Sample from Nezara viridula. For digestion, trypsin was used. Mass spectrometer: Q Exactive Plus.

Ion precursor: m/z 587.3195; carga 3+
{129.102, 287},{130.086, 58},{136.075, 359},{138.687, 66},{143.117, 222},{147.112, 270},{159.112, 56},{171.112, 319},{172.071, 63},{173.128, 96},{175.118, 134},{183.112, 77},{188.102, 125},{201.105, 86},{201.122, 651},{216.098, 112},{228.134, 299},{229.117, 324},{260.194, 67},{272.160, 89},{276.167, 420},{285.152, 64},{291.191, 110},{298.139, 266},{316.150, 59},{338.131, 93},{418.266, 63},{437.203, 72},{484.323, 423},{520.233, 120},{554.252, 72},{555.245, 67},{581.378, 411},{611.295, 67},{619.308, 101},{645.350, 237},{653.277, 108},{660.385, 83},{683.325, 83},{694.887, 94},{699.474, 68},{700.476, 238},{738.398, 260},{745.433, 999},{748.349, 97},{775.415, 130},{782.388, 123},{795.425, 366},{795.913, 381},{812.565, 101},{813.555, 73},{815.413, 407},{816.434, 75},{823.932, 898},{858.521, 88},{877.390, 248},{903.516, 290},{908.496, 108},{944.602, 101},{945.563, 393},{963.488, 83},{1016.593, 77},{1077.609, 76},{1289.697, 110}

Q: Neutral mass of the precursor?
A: 1758.937 Da. Working: subtract the proton mass 1.00728 from the m/z, then multiply by 3.

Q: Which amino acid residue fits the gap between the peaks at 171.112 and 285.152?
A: The residue mass of asparagine (N) is 114.043, which matches the gap of 114.040.

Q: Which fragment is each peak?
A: 147.112 y1 +K, 260.194 y2 +I, 418.266 y4 +SA, 660.385 y6 +LE, 775.415 y7 +D, 903.516 y8 +K, 1016.593 y9 +I, 1289.697 y12 +DSA, 645.350 y12^2, 694.887 y13^2 +V, 738.398 y14^2 +S, 795.425 y15^2 +N, 823.932 y16^2 +G, 171.112 b2 +LG, 285.152 b3 +N, 129.102 y1-18, 130.086 y1-17, 201.122 y4-17^2, 815.413 y16-17^2, 143.117 a2, 272.160 SAI internal

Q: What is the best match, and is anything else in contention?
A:
1) LGNSVDSAIKDLESAIK (almost certain, 99%)
Probably co-isolated: EPEVVEVVEEVEDTR/3 at m/z 586.62, with 175.118 y1, 276.167 y2, 520.233 y4, 683.325 b6, 748.349 y6, 782.388 b7, 877.390 y7